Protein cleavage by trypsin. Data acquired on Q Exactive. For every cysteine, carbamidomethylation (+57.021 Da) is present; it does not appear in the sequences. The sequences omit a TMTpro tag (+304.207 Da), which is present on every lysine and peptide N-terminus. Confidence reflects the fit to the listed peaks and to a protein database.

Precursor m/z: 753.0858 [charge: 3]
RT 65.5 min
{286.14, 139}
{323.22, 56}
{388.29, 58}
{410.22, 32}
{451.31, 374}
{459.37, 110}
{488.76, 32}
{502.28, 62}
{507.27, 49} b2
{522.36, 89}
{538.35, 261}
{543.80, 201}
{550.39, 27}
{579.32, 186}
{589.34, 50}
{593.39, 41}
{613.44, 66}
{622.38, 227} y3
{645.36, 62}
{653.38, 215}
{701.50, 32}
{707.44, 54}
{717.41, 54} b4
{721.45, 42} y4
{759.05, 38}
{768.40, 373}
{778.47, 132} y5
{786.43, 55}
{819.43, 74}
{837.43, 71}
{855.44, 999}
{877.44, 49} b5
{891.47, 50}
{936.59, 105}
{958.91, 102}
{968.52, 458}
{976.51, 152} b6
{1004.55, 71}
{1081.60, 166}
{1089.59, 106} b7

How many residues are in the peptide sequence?
Peptide length = 15 residues.

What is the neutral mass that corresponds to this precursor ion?
2256.236 Da, found by subtracting 1.00728 from the m/z and multiplying the difference by 3.

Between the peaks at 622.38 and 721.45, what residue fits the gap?
Delta = 99.07; match: valine (V) (residue mass 99.07).

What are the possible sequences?
- SDPICVLYVQGVGNK	0.99
Probably co-isolated: FHTEALTALLSDDSK (3+), giving y2 538.35, b2 589.34, y3 653.38, y4 768.40, b4 819.43, y5 855.44, y6 968.52, y7 1081.60